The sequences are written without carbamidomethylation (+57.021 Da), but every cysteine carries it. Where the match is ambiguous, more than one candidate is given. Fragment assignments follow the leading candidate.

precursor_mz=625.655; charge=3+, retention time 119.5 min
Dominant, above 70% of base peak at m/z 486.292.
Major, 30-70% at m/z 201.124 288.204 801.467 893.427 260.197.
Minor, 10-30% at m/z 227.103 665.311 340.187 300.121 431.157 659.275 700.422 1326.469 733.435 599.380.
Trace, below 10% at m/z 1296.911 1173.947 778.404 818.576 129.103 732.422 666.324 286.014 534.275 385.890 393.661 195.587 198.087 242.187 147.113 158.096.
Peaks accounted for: 147.113: y1 +K; 260.197: y2 +L; 486.292: y4 +PE; 599.380: y5 +I; 700.422: y6 +T; 801.467: y7 +T; 129.103: y1-H2O; 242.187: y2-H2O; 198.087: b3-H2O; 300.121: PSD internal; 340.187: IPE internal; 431.157: PSDM internal; 659.275: PSDMLD internal
Proposed peptide: GSAPSDMLDSLTTIPELK, 90%
PTMs: none
Formula: C80H135N19O30S
Monoisotopic mass: 1873.9343 Da
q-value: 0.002
Taxon: Mus musculus
Measured neutral mass: 1873.943 Da
Residues whose order the peaks leave open: G1-L11, P15-E16

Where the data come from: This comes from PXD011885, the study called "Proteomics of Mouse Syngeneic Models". Organism(s): Mus musculus. Ten commonly used mouse syngeneic tumor models were characterised by proteomics, alongside genomics and transcriptomics, to compare them with human tumors for immuno-oncology model selection. Cells grown in vitro and tumors grown in immunocompetent strain-matched mice were split into membrane-enriched and soluble fractions. These runs are membrane fractions, one per model. Conditions of this sample: strain: A20; tumor type: B cell lymphoma; extract: membrane-enriched fraction. The protein sample was treated with trypsin for digestion. Spectra were recorded on Q Exactive using HCD fragmentation.